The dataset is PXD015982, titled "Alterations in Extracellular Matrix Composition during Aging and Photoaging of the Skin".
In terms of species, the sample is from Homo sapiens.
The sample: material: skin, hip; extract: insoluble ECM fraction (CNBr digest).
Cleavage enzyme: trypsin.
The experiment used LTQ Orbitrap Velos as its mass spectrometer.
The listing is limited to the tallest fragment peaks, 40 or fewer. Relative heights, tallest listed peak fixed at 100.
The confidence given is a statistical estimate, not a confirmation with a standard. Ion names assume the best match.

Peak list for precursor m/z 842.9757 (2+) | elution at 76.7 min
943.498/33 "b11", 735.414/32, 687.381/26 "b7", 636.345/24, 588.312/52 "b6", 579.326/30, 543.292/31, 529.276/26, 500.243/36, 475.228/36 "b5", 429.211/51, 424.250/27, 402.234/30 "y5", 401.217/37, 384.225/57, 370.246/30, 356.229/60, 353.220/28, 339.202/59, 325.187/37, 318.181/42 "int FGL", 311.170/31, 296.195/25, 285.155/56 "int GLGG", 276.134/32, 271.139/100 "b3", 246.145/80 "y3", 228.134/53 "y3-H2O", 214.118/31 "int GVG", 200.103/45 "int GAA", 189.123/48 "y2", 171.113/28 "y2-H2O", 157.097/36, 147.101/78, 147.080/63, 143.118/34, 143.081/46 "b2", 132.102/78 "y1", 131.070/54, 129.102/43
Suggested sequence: AAQFGLVGAAGLGGLGVGGL [0.99]
Calculated monoisotopic mass: 1683.9308 Da
Mass error: +3.6 ppm
Explained intensity: 45%
Bonds covered: 10 of 19
Source protein: Elastin (ELN, P15502)
Residues: 698-717
Precursor neutral mass: 1683.937 Da
Order not fixed by the main ion series: F4-G5, G8-G11, L12-L15, G16-V17